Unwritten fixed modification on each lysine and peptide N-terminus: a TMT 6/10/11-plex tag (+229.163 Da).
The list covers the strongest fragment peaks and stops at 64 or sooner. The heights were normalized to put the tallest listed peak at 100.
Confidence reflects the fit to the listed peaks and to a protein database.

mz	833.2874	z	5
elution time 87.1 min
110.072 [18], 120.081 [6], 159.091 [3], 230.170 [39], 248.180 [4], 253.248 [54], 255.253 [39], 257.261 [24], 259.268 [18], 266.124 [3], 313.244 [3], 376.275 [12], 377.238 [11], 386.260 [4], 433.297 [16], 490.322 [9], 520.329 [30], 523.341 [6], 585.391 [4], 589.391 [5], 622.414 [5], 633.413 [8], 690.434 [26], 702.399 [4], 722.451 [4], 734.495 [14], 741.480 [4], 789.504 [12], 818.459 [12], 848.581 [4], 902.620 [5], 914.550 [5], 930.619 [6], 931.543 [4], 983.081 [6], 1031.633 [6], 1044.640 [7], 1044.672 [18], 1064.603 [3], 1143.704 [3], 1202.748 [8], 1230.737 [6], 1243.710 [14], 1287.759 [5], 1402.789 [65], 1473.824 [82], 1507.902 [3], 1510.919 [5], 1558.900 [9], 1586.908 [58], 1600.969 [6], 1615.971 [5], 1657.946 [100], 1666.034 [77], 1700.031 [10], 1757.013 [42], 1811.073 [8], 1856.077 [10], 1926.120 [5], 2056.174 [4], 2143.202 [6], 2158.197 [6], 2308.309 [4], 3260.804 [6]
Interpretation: FKPVNWGDALAVVAEAAHQVKPDEIVGISGK, probability 0.99
Modifications: only the fixed ones
Elemental formula: C180[13C]16H313N43[15N]4O51
Bond coverage: 25 of 30
From protein: NADH dehydrogenase [ubiquinone] iron-sulfur protein 1, mitochondrial (KIW84_053522, A0A9D4WSZ6)
Location: 358-388
Precursor neutral mass: 4161.401 Da
Assigned peaks: 376.275 (y_1), 433.297 (y_2), 520.329 (y_3), 633.413 (y_4), 690.434 (y_5), 789.504 (y_6), 1031.633 (y_8), 1243.710 (y_10), 1600.969 (y_11), 1700.031 (y_12), 914.550 (y_13(2+)), 983.081 (y_14(2+)), 377.238 (b_1), 734.495 (b_2), 930.619 (b_4), 1230.737 (b_6), 1287.759 (b_7), 1402.789 (b_8), 1473.824 (b_9), 1586.908 (b_10), 1657.946 (b_11), 1757.013 (b_12), 1856.077 (b_13), 2056.174 (b_15), 3260.804 (b_24), 1811.073 (y_13-NH3), 902.620 (a_4), 1202.748 (a_6), 266.124 (int. HQ), 585.391 (int. QVK), 722.451 (int. HQVK), 110.072 (immonium H), 120.081 (immonium F), 159.091 (immonium W), 230.170 (intact tag)
Likely interfering peptide: FLVNDILVFK (2+), giving 490.322 (b_2), 523.341 (y_2), 589.391 (b_3), 622.414 (y_3), 818.459 (b_5), 848.581 (y_5), 931.543 (b_6), 1143.704 (b_8)

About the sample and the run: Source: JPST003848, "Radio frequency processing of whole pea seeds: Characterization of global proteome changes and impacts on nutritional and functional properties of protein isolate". The sample is from Lathyrus oleraceus subsp. oleraceus. Proteins were cut into peptides with trypsin. What were the spectra measured on? Q Exactive.